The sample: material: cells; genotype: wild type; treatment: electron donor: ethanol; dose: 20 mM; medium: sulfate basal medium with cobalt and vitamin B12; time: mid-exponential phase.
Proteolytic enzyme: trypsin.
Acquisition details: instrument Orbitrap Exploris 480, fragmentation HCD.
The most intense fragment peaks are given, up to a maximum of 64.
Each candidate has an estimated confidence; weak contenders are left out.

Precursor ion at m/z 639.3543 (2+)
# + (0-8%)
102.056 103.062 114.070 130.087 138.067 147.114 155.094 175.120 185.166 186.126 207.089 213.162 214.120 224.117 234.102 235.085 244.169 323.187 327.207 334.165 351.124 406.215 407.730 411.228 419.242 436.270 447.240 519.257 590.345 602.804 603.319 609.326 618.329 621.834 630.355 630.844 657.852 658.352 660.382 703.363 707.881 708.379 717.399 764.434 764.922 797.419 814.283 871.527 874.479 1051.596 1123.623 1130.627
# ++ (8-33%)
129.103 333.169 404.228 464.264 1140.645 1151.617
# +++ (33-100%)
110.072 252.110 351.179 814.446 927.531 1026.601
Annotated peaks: 110.07 (Imm-H), 175.12 (y1), 185.17 (internal VL-CO), 186.13 (internal NV-CO), 213.16 (internal VL), 214.12 (internal NV), 224.12 (a2), 234.10 (b2-H2O), 235.09 (b2-NH3), 252.11 (b2), 323.19 (a3), 327.21 (internal NVL), 333.17 (b3-H2O), 351.18 (b3), 404.23 (y4), 407.73 (y8 2+), 411.23 (internal PVVD), 436.27 (a4), 447.24 (b4-NH3), 464.26 (b4), 519.26 (y5), 618.33 (y6), 630.36 (precursor-H2O 2+), 630.84 (precursor-NH3 2+), 660.38 (b6), 717.40 (y7), 797.42 (y8-NH3), 814.45 (y8), 874.48 (b8), 927.53 (y9), 1026.60 (y10), 1123.62 (y11-NH3), 1140.65 (y11)
Assignment: HNVLPVVDATGR
Estimated confidence: confident, 99%
Formula: C55H92N18O17
Precursor mass error: +4.1 ppm
Intensity explained: 86%
Cleavages seen: 9 of 11
Precursor neutral mass: 1276.694 Da
Order not fixed by the main ion series: A9-G11